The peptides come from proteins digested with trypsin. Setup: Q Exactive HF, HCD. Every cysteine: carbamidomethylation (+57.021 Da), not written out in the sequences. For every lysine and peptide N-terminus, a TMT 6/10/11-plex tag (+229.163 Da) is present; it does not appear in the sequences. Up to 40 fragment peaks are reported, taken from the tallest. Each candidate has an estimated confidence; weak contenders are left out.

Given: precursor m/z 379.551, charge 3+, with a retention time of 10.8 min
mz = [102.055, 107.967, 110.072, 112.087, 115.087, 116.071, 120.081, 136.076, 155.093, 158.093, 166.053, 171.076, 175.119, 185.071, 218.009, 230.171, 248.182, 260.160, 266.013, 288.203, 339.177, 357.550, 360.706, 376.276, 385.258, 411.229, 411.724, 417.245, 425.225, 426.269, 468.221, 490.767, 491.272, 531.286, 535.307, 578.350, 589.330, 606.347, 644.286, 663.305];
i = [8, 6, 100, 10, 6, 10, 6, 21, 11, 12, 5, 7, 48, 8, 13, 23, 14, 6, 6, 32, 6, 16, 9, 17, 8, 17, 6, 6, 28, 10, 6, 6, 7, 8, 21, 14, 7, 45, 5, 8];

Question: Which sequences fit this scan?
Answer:
- RGYNEIR	98%

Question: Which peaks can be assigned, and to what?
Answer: 102.06 imm E; 112.09 imm R-NH3; 136.08 imm Y; 158.09 y1-NH3; 175.12 y1; 230.17 cleaved tag; 288.20 y2; 360.71 b4++; 417.25 y3; 425.23 b5++; 426.27 b2-NH3; 531.29 y4; 578.35 a3; 589.33 b3-NH3; 606.35 b3